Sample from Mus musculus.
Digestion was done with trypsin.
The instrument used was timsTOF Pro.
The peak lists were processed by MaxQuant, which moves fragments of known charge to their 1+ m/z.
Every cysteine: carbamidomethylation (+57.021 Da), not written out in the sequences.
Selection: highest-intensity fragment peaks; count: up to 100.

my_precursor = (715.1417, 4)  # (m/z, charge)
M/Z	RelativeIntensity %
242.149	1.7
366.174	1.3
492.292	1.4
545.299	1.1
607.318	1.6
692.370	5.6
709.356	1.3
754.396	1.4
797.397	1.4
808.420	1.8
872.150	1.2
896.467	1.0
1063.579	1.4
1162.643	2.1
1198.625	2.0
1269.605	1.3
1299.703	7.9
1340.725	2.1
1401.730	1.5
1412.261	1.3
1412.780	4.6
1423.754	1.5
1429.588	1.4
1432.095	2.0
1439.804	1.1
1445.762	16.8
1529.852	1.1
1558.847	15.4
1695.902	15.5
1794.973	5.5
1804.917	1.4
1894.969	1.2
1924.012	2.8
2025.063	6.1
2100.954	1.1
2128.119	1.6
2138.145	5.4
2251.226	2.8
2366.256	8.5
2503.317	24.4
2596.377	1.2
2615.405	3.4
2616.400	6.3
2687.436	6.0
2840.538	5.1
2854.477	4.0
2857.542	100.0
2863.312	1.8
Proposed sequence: GLALHDILTEVHLFVHRVDFPSSVR (confident, 99%)
Modifications: none | Monoisotopic mass: 2856.5399 Da | Cleavages seen: 14 of 24 | Protein: Replication factor C subunit 5 (Rfc5, Q9D0F6)
Identified fragments:
b3: 242.149
internal LHD: 366.174
b5: 492.292
y5: 545.299
b6: 607.318
y6: 692.370
b10: 1063.579
b11: 1162.643
b12: 1299.703
b13: 1412.780
y12: 1445.762
y13: 1558.847
y14: 1695.902
y15: 1794.973
y16: 1924.012
y17: 2025.063
y18: 2138.145
y19: 2251.226
y20: 2366.256
y21: 2503.317
y22: 2616.400
y23: 2687.436
p: 2857.542